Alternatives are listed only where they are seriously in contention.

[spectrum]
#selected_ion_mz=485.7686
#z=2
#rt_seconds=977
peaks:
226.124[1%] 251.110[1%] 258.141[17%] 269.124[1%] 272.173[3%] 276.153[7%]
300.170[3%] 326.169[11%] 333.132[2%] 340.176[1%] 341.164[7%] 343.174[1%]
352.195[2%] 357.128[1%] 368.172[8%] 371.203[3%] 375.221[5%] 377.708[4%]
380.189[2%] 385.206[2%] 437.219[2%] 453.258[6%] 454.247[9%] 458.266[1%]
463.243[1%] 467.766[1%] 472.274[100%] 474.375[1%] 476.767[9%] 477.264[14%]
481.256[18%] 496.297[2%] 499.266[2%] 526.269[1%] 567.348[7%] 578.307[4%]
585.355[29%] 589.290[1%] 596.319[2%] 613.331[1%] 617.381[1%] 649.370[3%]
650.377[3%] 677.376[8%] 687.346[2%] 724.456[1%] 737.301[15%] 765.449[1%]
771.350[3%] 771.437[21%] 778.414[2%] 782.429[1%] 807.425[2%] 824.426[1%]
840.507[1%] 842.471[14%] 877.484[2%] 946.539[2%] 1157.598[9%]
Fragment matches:
326.169  internal PEV
371.203  b3
375.221  y3
472.274  y4
476.767  prec-18(2+)
477.264  prec-17(2+)
481.256  b4-18
499.266  b4
578.307  b5-18
596.319  b5
824.426  b7
Likeliest peptide: DVRQPEVK - more likely than not, 70%; alternatively DVRQPVEK - less likely, 5%
The order of two neighbouring residues is in doubt.
Precursor neutral mass: 969.523 Da

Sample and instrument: The proteins were cleaved with trypsin. Recorded on timsTOF Pro.